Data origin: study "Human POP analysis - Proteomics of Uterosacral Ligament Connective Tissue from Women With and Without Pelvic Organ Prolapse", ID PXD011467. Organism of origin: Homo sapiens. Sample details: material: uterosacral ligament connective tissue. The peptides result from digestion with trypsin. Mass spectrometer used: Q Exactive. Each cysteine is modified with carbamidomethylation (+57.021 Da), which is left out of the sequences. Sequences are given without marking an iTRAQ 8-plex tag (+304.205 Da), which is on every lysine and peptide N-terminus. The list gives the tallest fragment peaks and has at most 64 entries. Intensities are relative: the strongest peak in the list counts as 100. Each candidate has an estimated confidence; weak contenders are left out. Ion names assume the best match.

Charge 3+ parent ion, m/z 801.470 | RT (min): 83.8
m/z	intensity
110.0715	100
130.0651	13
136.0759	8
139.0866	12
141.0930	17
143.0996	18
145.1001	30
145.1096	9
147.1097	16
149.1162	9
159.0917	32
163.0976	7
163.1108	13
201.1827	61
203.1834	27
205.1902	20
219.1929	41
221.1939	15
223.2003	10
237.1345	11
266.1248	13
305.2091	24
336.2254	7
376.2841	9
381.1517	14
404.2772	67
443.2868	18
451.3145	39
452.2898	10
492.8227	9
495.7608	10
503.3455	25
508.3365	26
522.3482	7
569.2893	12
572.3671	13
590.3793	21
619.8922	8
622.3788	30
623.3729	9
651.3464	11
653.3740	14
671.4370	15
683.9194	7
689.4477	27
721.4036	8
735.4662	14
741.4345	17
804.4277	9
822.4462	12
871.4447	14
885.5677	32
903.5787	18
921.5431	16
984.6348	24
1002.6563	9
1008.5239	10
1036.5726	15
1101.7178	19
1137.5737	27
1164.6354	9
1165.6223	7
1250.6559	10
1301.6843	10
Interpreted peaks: H immonium = 110.0715 | W immonium = 159.0917 | int VH = 237.1345 | int HQ = 266.1248 | cleaved tag = 305.2091 | a1 = 376.2841 | int HQD = 381.1517 | b1 = 404.2772 | y1 = 451.3145 | b2 = 503.3455 | y2 = 508.3365 | b3-H2O = 572.3671 | b3 = 590.3793 | b9++ = 619.8922 | y3 = 622.3788 | y8++ = 651.3464 | b4-H2O = 671.4370 | b10++ = 683.9194 | b4 = 689.4477 | y4 = 735.4662 | b11++ = 741.4345 | b6-H2O = 885.5677 | b6 = 903.5787 | y5 = 921.5431 | b7-H2O = 984.6348 | b7 = 1002.6563 | y6 = 1036.5726 | b8 = 1101.7178 | y7 = 1164.6354 | y8 = 1301.6843
Best match: VVSVLTVVHQDWLNGK (prob. 0.99)
PTMs: only the fixed ones | Elemental formula: C96[13C]14H180N28[15N]2O29 | Monoisotopic mass: 2401.3943 Da | Share of listed intensity explained: 56% | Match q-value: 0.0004 | From protein: Immunoglobulin heavy constant gamma 2 (IGHG2, P01859) | Protein positions: 181-196 | Organism: Homo sapiens | Measured neutral mass: 2401.388 Da